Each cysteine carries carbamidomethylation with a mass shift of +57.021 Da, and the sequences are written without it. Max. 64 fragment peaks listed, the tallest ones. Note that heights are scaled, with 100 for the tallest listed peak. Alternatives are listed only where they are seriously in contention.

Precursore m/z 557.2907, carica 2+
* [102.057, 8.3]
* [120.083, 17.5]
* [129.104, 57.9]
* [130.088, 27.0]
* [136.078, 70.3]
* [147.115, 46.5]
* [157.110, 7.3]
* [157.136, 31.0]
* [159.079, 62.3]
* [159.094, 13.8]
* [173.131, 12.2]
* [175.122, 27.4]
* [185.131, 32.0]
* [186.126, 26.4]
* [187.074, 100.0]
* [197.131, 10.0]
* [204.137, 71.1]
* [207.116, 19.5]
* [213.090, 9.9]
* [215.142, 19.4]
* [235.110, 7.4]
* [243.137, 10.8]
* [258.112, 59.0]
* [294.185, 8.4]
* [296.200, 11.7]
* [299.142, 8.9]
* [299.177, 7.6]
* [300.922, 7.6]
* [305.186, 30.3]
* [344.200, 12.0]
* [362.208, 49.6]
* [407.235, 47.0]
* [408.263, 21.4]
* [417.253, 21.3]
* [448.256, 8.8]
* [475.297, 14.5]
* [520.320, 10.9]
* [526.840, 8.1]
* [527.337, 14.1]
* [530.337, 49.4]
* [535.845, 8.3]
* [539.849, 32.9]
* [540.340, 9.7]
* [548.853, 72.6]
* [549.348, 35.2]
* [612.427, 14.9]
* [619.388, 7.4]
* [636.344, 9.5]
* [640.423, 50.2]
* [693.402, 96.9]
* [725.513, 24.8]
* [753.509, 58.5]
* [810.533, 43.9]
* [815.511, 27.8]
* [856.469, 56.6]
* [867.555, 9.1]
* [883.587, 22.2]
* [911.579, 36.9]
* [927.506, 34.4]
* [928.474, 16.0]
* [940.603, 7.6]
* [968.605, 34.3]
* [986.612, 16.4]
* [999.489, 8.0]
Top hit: DAAYYIIER, probability 99%
Formula: C51H76N12O16; Monoisotopic mass: 1112.5502 Da; Precursor mass error: +14.9 ppm; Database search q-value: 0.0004; Organism: Brochothrix thermosphacta; Measured neutral mass: 1112.567 Da; Order taken from the database: D1-A2, I7-E8
What each peak is:
m/z 102.057: imm(E)
m/z 136.078: imm(Y)
m/z 157.110: y1-H2O
m/z 159.079: a2
m/z 175.122: y1
m/z 187.074: b2
m/z 258.112: b3
m/z 417.253: y3
m/z 530.337: y4
m/z 693.402: y5
m/z 856.469: y6
m/z 927.506: y7
Likely interfering peptide: RLGISLLGTGK (2+, m/z 557.86): y1 147.115, y2 204.137, y3 305.186, y4 362.208, y5 475.297, b5 527.337, b6 640.423, b7 753.509, b8 810.533, b9 911.579, b10 968.605

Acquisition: Experimental condition: material: bacterial cells; medium: meat simulation medium; time: exponential growth phase. Enzyme: trypsin. The spectra come from Q Exactive HF-X, and fragmentation was by HCD.